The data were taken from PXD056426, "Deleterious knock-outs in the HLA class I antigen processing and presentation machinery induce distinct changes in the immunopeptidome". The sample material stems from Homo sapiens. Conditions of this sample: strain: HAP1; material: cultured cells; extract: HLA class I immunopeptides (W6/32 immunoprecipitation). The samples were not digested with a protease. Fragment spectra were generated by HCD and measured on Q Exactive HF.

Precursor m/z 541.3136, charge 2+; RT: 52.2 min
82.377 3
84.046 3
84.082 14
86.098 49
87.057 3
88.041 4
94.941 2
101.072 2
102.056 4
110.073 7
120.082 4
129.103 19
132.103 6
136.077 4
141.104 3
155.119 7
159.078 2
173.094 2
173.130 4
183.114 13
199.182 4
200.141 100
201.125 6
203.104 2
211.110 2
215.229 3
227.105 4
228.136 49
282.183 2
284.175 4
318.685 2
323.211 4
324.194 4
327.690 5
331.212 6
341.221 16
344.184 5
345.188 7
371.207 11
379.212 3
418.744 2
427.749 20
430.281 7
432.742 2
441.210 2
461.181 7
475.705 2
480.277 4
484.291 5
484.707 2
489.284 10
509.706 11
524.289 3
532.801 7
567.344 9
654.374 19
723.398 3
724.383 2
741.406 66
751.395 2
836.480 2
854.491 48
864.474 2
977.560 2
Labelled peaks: 331.212 -> y(3) | 430.281 -> y(4) | 567.344 -> y(5) | 284.175 -> y(5)²⁺ | 654.374 -> y(6) | 327.690 -> y(6)²⁺ | 741.406 -> y(7) | 371.207 -> y(7)²⁺ | 854.491 -> y(8) | 427.749 -> y(8)²⁺ | 484.291 -> y(9)²⁺ | 228.136 -> b(2) | 341.221 -> b(3) | 318.685 -> y(6)-H2O²⁺ | 723.398 -> y(7)-H2O | 724.383 -> y(7)-NH3 | 836.480 -> y(8)-H2O | 418.744 -> y(8)-H2O²⁺ | 211.110 -> b(2)-NH3 | 323.211 -> b(3)-H2O | 324.194 -> b(3)-NH3 | 87.057 -> a(1) | 200.141 -> a(2) | 532.801 -> p-NH3²⁺ | 173.130 -> internal LS-CO | 183.114 -> internal LS-H2O | 201.125 -> internal LS | 480.277 -> internal SHVR | 86.098 -> Imm-L/I | 110.073 -> Imm-H
Likeliest peptide: NLLSSHVRGV
Probability: 99%
Modifications: none | Elemental formula: C46H80N16O14 | Error: +8.0 ppm | Explained intensity: 76% | Bonds covered: 7 of 9 | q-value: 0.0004 | From protein: Multifunctional methyltransferase subunit TRM112-like protein (TRMT112, Q9UI30) | Location: 7-16 | Organism: Homo sapiens | Stretches of unproven order: R8-V10